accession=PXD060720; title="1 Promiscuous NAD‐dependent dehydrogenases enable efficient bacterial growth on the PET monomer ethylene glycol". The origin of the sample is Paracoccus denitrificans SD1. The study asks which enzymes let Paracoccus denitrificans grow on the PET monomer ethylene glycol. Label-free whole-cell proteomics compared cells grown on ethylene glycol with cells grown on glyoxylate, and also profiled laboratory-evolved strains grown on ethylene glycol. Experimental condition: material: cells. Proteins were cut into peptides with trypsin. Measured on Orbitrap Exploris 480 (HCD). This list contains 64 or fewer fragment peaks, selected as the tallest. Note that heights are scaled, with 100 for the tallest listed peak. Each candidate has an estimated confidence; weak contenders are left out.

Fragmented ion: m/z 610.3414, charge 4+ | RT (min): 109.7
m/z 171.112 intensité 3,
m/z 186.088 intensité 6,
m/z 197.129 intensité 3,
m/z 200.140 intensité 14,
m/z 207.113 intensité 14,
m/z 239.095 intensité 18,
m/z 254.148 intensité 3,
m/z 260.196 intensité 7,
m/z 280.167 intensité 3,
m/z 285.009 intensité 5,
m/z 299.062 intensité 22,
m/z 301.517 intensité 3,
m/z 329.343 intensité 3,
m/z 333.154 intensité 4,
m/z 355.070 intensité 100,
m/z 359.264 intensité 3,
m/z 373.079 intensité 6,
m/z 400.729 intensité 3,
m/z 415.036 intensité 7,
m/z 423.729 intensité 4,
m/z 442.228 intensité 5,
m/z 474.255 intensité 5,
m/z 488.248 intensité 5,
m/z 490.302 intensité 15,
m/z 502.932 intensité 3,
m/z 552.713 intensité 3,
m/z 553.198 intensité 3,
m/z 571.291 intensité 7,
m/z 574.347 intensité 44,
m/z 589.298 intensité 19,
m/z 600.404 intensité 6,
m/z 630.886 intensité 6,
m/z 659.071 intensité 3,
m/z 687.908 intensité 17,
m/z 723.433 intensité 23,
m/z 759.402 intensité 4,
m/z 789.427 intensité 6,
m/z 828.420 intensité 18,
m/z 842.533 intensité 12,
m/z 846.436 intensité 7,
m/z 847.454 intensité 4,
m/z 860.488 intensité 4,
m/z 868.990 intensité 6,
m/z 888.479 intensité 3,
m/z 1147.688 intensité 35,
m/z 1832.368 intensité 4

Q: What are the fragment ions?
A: 260.20 = y2 +LK | 359.26 = y3 +V | 600.40 = y6 +GAI | 842.53 = y8 +EL | 490.30 = y9(2+) +H | 1147.69 = y11 +PA | 574.35 = y11(2+) | 630.89 = y12(2+) +L | 687.91 = y13(2+) +N | 723.43 = y14(2+) +A | 868.99 = y17(2+) +GSF | 442.23 = b5 | 589.30 = b6 +F | 759.40 = b8 +LG | 846.44 = b9 +S | 280.17 = b3-H2O | 571.29 = b6-H2O | 828.42 = b9-H2O | 171.11 = a2 | 186.09 = int. AN | 197.13 = int. PV | 254.15 = int. PVG | 333.15 = int. FAN | 488.25 = int. PVGSF

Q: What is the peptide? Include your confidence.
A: TPVGSFLGSFANLPAHELGAIVLK
Confidence: firm, 99%

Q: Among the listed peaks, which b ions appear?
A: b5, b6, b8 and b9.

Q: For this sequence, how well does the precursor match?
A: Error in ppm: -0.2 (calculated m/z 610.3415).